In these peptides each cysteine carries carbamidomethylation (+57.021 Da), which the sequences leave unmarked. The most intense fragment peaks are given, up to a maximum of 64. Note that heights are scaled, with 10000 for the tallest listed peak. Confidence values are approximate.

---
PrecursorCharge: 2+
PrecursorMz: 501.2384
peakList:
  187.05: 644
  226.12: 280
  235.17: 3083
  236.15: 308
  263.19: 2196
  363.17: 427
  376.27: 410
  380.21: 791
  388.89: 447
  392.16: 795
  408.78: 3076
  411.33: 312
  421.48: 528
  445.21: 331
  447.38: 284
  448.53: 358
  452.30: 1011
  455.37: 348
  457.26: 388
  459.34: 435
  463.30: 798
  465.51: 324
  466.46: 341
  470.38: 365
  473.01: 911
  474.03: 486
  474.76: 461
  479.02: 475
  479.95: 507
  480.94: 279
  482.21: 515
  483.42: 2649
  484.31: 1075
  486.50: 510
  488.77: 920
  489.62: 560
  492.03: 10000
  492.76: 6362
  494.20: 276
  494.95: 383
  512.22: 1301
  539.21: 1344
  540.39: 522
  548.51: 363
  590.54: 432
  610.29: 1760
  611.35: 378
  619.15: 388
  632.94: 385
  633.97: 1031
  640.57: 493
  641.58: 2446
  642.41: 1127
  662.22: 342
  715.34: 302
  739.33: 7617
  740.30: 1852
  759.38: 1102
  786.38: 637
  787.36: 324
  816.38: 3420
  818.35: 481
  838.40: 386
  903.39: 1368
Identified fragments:
376.27 y3
539.21 y4
610.29 y5
739.33 y6
838.40 y7
263.19 b2
392.16 b3
463.30 b4
445.21 b4-H2O
235.17 a2
492.03 precursor-H2O++
540.39 y4 isotope
611.35 y5 isotope
Call: YVEAYNSR (confident, 99%)
Modified residues: none
Chemical formula: C44H64N12O15
Calculated monoisotopic mass: 1000.4614 Da
Matched intensity: 40%
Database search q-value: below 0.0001
Observed mass: 1000.462 Da
Residues the ladder does not order: N6-R8

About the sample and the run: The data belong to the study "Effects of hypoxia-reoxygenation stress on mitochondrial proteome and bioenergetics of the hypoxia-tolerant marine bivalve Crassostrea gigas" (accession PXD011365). Sample from Magallana gigas. Sample conditions: material: gill mitochondria; extract: phosphoprotein-enriched mitochondrial proteins. Proteolysis: trypsin. Fragment tolerance: 0.5 m/z.